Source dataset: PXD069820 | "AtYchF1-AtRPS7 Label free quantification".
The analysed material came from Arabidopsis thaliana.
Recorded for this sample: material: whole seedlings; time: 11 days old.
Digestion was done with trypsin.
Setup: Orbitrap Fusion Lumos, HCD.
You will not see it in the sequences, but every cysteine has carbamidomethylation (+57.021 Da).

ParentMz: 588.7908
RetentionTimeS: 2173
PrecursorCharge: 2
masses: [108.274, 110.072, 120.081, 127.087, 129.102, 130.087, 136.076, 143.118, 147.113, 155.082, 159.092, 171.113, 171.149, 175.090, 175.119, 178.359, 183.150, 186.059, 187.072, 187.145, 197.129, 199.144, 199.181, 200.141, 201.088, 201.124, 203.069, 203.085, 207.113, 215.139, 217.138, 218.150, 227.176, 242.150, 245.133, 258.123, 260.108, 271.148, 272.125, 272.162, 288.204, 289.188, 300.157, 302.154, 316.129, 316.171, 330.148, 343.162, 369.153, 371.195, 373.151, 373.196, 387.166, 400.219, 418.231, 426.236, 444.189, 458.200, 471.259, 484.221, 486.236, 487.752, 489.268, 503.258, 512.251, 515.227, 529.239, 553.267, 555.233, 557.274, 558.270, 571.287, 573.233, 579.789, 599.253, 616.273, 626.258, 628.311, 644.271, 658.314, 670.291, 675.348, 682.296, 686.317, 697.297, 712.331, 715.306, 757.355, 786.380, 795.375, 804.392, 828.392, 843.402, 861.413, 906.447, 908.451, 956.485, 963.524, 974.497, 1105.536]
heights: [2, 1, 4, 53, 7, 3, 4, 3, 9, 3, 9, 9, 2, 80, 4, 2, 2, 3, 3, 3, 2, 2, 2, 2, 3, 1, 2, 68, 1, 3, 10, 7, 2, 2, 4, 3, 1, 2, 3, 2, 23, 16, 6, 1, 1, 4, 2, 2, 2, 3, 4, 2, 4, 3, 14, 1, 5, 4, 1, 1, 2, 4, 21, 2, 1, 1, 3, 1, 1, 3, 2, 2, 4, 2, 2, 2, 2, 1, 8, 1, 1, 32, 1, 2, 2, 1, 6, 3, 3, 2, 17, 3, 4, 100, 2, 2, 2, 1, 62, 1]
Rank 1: AMLGEWAEAAK (very strong, 99%)
Elemental formula: C52H81N13O16S
Precursor mass error: +2.2 ppm
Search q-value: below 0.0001
Precursor neutral mass: 1175.567 Da
Residues whose order the peaks leave open: none
What each peak is: 147.113 is y1 +K; 218.150 is y2 +A; 289.188 is y3 +A; 418.231 is y4 +E; 489.268 is y5 +A; 675.348 is y6 +W; 804.392 is y7 +E; 861.413 is y8 +G; 974.497 is y9 +L; 487.752 is y9(2+); 1105.536 is y10 +M; 553.267 is y10(2+); 203.085 is b2 +AM; 316.171 is b3 +L; 129.102 is y1-H2O; 130.087 is y1-NH3; 200.141 is y2-H2O; 201.124 is y2-NH3; 272.162 is y3-NH3; 400.219 is y4-H2O; 471.259 is y5-H2O; 786.380 is y7-H2O; 843.402 is y8-H2O; 956.485 is y9-H2O; 484.221 is b5-H2O; 175.090 is a2; 579.789 is prec-H2O(2+); 143.118 is internal LG-CO; 171.113 is internal LG; 187.072 is internal GE; 201.088 is internal AE; 217.138 is internal ML-CO; 245.133 is internal ML; 258.123 is internal WA; 272.125 is internal AEA; 300.157 is internal LGE; 302.154 is internal MLG; 316.129 is internal EW; 343.162 is internal AEAA; 373.151 is internal GEW; 387.166 is internal EWA; 444.189 is internal GEWA; 486.236 is internal LGEW; 159.092 is immonium W